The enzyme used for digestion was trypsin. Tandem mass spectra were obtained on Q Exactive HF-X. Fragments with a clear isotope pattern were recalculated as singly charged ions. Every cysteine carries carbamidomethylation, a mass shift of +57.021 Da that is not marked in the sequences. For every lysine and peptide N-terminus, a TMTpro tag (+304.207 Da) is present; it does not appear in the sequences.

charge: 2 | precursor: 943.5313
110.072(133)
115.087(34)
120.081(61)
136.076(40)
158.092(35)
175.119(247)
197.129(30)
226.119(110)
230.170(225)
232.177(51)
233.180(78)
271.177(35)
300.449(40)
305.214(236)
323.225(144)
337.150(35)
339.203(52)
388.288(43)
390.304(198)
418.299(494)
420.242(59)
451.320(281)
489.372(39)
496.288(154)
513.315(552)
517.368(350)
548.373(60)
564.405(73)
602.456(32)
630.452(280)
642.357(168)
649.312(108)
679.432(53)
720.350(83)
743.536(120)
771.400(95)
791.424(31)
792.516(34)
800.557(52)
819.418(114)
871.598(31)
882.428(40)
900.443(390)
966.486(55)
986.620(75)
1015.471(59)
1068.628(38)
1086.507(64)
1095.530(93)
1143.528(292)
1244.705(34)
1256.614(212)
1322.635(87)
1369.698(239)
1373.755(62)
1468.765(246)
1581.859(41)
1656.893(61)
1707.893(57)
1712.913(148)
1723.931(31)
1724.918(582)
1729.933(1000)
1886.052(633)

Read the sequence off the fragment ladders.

Precursor at m/z 943.5313 and 2+, hence neutral mass 1885.048 Da.

y series | from C-terminus | start H2O + H+ (19.018):
y1 175.119: +156.101 = R
y(n) 513.315: +338.196 = unidentified residues
y(n) 642.357: +129.042 = E
y(n) 771.400: +129.043 = E
y(n) 900.443: +129.043 = E
y(n) 1015.471: +115.028 = D
y(n) 1086.507: +71.036 = A
y(n) 1143.528: +57.021 = G
y(n) 1256.614: +113.086 = L/I
y(n) 1369.698: +113.084 = L/I
y(n) 1468.765: +99.067 = V
Interval from the last y ion to the full peptide (MH+): 417.29 = L/I with the terminal +304.21

The b-ion series, read from the N-terminus, with a start of 1.007 (one proton):
b1 418.299: +417.292 = L/I with the terminal +304.21
b2 517.368: +99.069 = V
b3 630.452: +113.084 = L/I
b4 743.536: +113.084 = L/I
b5 800.557: +57.021 = G
b6 871.598: +71.041 = A
b7 986.620: +115.022 = D
b9 1244.705: +258.085 = perhaps E + E
b10 1373.755: +129.050 = E

What the steps support is LVLLGADEEE<338.196>R; they leave the rest open. L is written for L/I.

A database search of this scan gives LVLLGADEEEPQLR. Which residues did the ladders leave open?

PQL accounts for the 338.196 gap (calc. 338.195).
Peptide mass: 1885.048 Da (calculated).

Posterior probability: 99%
Annotation:
y1-NH3 158.09
y1 175.12
int PQ 226.12
y2-NH3 271.18
whole tag 305.21
int PQL 339.20
a1 390.30
b1 418.30
a2 489.37
y4-NH3 496.29
y4 513.32
b2 517.37
a3 602.46
b3 630.45
y5 642.36
b4 743.54
y6 771.40
b5 800.56
b6 871.60
y7-H2O 882.43
y7 900.44
b7 986.62
y8 1015.47
y9 1086.51
y10 1143.53
b9 1244.71
y11 1256.61
y12 1369.70
b10 1373.76
y13 1468.77
precursor 1886.05